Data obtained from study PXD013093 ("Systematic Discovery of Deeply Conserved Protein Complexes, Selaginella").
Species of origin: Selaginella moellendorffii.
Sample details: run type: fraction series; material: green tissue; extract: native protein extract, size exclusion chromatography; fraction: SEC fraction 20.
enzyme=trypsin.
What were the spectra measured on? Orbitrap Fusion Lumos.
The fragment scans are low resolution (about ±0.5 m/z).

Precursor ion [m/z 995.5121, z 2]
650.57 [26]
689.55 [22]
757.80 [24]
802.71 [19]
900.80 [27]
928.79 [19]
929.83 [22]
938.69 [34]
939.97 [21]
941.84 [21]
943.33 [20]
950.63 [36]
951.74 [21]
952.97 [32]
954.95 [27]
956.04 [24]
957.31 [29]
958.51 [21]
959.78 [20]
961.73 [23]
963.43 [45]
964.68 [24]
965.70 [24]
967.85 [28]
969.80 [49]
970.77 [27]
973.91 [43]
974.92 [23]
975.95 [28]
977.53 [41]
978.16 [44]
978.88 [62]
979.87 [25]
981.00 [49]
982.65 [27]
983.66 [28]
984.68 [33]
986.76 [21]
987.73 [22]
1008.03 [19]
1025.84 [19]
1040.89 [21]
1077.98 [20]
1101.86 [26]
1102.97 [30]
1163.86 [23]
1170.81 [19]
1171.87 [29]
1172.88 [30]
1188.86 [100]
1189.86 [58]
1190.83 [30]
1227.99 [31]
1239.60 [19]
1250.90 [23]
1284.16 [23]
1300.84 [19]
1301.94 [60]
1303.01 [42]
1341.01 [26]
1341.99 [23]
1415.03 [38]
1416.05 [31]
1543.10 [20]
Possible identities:
- DFVDVLLSNSHISDTSIK - very high, 99%
Modifications: none
Formula: C87H140N22O31
Calculated monoisotopic mass: 1989.0055 Da
Mass error: +2.1 ppm
Backbone bonds with an ion: 10 of 17
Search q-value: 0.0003
Protein: Cytochrome P450-dependent monooxygenase (B2XCJ0)
Species: Selaginella moellendorffii
Measured neutral mass: 1989.010 Da
Order not fixed by the main ion series: D1-D4, S13-D14, T15-K18
Peak identities:
650.57	y6
689.55	b6
757.80	y14(2+)
802.71	b7
900.80	y8
987.73	y9
1101.86	y10
1170.81	y11-H2O
1171.87	y11-NH3
1188.86	y11
1189.86	y11 13C
1227.99	b11
1301.94	y12
1303.01	y12 13C
1341.01	b12
1341.99	b12 13C
1415.03	y13
1416.05	y13 13C
1543.10	b14